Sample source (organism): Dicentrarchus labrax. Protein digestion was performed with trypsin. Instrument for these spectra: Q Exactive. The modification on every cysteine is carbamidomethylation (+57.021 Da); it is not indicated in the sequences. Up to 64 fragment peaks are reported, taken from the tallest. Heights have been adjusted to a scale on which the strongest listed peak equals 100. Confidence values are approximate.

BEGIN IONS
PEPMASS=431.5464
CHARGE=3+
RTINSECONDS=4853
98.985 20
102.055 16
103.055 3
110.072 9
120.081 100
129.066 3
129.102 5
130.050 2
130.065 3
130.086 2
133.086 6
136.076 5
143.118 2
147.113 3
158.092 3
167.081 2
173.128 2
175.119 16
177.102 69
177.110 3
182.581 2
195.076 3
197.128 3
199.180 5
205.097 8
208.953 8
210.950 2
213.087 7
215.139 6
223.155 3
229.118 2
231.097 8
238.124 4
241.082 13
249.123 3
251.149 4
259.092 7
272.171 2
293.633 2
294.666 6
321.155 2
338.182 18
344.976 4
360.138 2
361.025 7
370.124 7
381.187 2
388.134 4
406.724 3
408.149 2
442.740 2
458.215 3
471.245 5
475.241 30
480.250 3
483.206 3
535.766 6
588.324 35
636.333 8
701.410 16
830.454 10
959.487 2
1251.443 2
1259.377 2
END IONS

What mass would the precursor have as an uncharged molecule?
Evaluating 3 × (m/z − 1.00728) gives 1291.617 Da.

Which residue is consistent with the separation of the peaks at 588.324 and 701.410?
Measured gap 113.086 versus residue mass 113.084: a match to leucine or isoleucine (L/I).

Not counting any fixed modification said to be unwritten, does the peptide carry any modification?
Negative.

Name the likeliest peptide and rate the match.
GFEEEILHYR
Match confidence: almost certain, 99%

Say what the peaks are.
ion	m/z
Imm-F	120.081
a2+	177.102
y4+	588.324
y3+	475.241
y2+	338.182
y5+	701.410
Imm-E	102.055
y1+	175.119
internal EE-H2O	241.082
y6+	830.454
Imm-H	110.072
internal EE-CO	231.097
b2+	205.097
internal EEE-H2O	370.124
internal EE	259.092
y8-H2O++	535.766
y4++	294.666
Imm-Y	136.076
y7-H2O++	471.245
y3++	238.124
internal EEE	388.134
internal LH	251.149
y6-H2O++	406.724
y3-NH3+	458.215
y1-NH3+	158.092
internal LH-CO	223.155
y7++	480.250
y7+	959.487
y2-NH3+	321.155

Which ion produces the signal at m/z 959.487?
m/z 959.487, ion y7+, the last 7 residues (EEILHYR), charge 1+.

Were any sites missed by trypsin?
No.